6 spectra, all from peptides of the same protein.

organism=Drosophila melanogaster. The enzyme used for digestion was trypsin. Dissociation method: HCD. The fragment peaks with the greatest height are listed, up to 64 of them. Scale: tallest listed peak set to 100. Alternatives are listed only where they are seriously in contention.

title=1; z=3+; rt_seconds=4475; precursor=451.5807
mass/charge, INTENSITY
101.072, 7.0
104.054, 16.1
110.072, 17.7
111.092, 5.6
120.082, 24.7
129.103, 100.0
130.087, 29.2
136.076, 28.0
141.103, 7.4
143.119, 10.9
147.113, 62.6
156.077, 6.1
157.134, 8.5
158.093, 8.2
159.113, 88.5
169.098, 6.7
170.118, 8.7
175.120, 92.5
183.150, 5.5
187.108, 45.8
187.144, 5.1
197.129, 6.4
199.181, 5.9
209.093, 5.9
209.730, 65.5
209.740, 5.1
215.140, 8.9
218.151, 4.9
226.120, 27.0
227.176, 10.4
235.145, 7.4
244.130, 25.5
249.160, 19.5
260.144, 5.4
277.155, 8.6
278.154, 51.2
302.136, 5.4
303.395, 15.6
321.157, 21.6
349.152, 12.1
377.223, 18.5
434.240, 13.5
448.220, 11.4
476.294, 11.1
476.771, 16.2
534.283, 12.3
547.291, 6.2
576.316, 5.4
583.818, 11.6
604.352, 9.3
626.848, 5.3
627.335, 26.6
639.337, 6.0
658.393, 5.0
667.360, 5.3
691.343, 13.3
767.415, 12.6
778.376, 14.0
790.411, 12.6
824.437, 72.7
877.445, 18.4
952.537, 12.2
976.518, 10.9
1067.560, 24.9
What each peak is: 147.113 [y1 +K]; 278.154 [y2 +M]; 377.223 [y3 +V]; 476.294 [y4 +V]; 604.352 [y5 +Q]; 767.415 [y6 +Y]; 824.437 [y7 +G]; 952.537 [y8 +K]; 476.771 [y8²⁺]; 1067.560 [y9 +D]; 534.283 [y9²⁺]; 583.818 [y10²⁺ +V]; 627.335 [y11²⁺ +S]; 187.108 [b2 +VS]; 877.445 [b8]; 976.518 [b9 +V]; 129.103 [y1-H2O]; 130.087 [y1-NH3]; 260.144 [y2-H2O]; 169.098 [b2-H2O]; 159.113 [a2]; 244.130 [internal DK]; 302.136 [internal SVD]; 349.152 [internal GYQ]; 448.220 [internal GYQV]; 101.072 [Imm-Q]; 104.054 [Imm-M]; 136.076 [Imm-Y]
Proposed sequence: VSVDKGYQVVMK 99%

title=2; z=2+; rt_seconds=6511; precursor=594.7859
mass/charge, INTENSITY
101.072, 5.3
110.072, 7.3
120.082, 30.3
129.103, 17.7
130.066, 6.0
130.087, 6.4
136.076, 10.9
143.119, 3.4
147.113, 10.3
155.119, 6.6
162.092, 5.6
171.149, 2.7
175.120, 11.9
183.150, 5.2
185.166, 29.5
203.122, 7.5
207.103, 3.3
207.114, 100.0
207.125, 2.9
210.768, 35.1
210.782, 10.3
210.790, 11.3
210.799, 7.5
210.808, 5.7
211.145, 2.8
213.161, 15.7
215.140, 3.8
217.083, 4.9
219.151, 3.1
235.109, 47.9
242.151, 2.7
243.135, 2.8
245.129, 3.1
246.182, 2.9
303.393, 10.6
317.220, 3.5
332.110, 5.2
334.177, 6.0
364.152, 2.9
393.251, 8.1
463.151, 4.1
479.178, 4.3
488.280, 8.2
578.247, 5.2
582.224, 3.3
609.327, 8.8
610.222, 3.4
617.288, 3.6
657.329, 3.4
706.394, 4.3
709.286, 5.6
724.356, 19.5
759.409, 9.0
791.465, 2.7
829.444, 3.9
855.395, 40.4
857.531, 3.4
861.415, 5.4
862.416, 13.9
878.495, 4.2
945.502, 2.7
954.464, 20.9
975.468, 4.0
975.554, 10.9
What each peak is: 147.113 [y1 +K]; 246.182 [y2 +V]; 393.251 [y3 +F]; 609.327 [y5 +TD]; 724.356 [y6 +D]; 855.395 [y7 +M]; 954.464 [y8 +V]; 235.109 [b2 +SF]; 334.177 [b3 +V]; 129.103 [y1-H2O]; 130.087 [y1-NH3]; 207.114 [a2]; 217.083 [internal DT]; 332.110 [internal DTD]; 364.152 [internal TDF]; 463.151 [internal MDTD]; 479.178 [internal DTDF]; 120.082 [Imm-F]
Proposed sequence: SFVMDTDFVK 99%

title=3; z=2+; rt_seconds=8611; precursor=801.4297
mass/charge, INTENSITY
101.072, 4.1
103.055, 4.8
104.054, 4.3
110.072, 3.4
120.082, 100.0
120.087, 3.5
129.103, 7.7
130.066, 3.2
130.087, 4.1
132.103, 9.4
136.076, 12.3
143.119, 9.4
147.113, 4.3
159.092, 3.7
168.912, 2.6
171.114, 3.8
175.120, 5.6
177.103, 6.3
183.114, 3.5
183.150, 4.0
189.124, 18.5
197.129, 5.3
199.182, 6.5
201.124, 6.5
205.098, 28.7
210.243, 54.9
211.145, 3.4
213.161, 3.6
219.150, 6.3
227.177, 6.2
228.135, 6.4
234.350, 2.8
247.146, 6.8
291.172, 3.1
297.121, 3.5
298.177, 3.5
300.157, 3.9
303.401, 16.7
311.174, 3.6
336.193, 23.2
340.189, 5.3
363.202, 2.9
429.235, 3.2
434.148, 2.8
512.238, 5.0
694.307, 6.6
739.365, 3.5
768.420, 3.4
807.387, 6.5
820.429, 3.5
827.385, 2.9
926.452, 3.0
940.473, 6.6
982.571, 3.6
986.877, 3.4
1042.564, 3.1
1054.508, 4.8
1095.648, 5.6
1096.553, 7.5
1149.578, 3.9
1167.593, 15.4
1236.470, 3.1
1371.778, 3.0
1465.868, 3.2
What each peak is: 132.103 [y1 +L]; 189.124 [y2 +G]; 336.193 [y3 +F]; 227.177 [b2 +IL]; 429.235 [b4 +DS]; 768.420 [b7 +PLE]; 940.473 [b9 +GD]; 1096.553 [b11 +VG]; 1167.593 [b12 +A]; 171.114 [y2-H2O]; 1149.578 [b12-H2O]; 199.182 [a2]; 228.135 [internal VGA]; 298.177 [internal SPL]; 300.157 [internal LEG]; 340.189 [internal PLE]; 512.238 [internal PLEGD]; 120.082 [Imm-F]
Proposed sequence: ILDSPLEGDVGAVFGL 99%

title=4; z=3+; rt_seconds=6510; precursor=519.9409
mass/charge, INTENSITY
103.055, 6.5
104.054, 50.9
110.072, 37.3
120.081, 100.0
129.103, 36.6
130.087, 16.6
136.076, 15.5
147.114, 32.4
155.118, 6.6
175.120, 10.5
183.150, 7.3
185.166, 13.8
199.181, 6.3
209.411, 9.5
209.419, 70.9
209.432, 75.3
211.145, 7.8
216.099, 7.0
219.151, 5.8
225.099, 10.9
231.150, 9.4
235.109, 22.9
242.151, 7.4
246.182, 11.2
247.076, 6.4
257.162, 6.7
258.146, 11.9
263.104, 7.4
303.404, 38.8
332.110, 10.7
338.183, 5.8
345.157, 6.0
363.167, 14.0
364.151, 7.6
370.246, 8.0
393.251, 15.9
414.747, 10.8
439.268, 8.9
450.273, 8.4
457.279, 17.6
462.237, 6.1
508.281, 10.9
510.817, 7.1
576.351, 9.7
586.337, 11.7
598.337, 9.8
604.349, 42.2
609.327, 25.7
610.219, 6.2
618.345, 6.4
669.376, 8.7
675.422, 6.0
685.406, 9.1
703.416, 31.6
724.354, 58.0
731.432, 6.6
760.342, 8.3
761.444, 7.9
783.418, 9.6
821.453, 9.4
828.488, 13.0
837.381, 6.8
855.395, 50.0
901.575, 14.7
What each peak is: 147.114 [y1 +K]; 246.182 [y2 +V]; 393.251 [y3 +F]; 508.281 [y4 +D]; 609.327 [y5 +T]; 724.354 [y6 +D]; 855.395 [y7 +M]; 370.246 [b3 +KIQ]; 457.279 [b4 +S]; 604.349 [b5 +F]; 703.416 [b6 +V]; 129.103 [y1-H2O]; 130.087 [y1-NH3]; 837.381 [y7-H2O]; 439.268 [b4-H2O]; 586.337 [b5-H2O]; 685.406 [b6-H2O]; 576.351 [a5]; 675.422 [a6]; 216.099 [internal QS]; 235.109 [internal SF]; 242.151 [internal IQ]; 247.076 [internal MD]; 263.104 [internal DF]; 332.110 [internal DTD]; 345.157 [internal QSF-H2O]; 363.167 [internal QSF]; 364.151 [internal TDF]; 462.237 [internal QSFV]; 104.054 [Imm-M]; 120.081 [Imm-F]
Proposed sequence: KIQSFVMDTDFVK 99%

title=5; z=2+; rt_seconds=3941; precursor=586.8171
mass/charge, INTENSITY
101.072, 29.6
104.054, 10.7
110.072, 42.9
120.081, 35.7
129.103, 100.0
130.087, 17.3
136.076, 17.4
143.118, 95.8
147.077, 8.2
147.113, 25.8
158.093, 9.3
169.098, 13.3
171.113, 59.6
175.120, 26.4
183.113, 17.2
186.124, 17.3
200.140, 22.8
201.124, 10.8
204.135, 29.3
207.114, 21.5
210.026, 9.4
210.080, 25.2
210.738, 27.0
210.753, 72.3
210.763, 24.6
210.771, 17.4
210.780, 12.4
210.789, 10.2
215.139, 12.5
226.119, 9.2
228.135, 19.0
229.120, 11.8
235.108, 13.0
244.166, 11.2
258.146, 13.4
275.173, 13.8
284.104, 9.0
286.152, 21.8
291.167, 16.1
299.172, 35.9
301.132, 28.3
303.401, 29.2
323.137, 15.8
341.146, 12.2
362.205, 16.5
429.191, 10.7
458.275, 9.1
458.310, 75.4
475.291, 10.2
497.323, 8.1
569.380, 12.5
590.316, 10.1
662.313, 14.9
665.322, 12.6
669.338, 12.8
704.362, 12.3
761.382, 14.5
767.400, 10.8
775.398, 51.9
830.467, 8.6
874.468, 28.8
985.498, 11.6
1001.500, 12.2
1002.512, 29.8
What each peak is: 147.113 [y1 +K]; 204.135 [y2 +G]; 291.167 [y3 +S]; 362.205 [y4 +A]; 475.291 [y5 +L]; 590.316 [y6 +D]; 704.362 [y7 +N]; 775.398 [y8 +A]; 874.468 [y9 +V]; 171.113 [b2 +AV]; 299.172 [b3 +Q]; 129.103 [y1-H2O]; 130.087 [y1-NH3]; 186.124 [y2-H2O]; 985.498 [y10-NH3]; 143.118 [a2]; 101.072 [Imm-Q]
Proposed sequence: AVQVANDLASGK 99%

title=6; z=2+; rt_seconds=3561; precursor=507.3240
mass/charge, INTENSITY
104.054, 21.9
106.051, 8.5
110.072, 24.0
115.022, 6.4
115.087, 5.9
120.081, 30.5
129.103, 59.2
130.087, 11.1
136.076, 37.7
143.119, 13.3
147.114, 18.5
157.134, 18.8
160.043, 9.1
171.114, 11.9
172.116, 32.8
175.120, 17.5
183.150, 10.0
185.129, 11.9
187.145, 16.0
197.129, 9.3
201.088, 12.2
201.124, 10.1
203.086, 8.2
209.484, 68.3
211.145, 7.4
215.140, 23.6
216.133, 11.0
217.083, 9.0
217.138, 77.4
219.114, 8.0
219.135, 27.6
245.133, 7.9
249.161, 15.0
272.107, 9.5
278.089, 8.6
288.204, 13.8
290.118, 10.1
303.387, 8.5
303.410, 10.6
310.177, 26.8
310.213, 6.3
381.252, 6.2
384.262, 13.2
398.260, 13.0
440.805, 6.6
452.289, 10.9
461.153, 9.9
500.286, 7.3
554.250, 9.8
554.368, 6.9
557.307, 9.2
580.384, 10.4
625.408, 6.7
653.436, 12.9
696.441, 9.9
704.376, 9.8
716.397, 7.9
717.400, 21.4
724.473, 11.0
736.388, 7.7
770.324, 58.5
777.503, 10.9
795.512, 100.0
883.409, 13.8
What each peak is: 106.051 [y1 +S]; 219.135 [y2 +I]; 216.133 [b2 +SK]; 554.368 [b5 +KPI]; 653.436 [b6 +V]; 724.473 [b7 +A]; 795.512 [b8 +A]; 398.260 [b8²⁺]; 201.124 [y2-H2O]; 777.503 [b8-H2O]
Proposed sequence: SKKPIVAAIS 99%

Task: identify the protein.
Trifunctional enzyme subunit alpha, mitochondrial (Mtpalpha, Q9V397).

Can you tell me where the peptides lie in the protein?
SKKPIVAAIS (144-153), AVQVANDLASGK (255-266), KIQSFVMDTDFVK (279-291), SFVMDTDFVK (282-291), VSVDKGYQVVMK (391-402), ILDSPLEGDVGAVFGL (706-721).

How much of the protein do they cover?
The coverage comes to 63 of 783 residues, or 8%.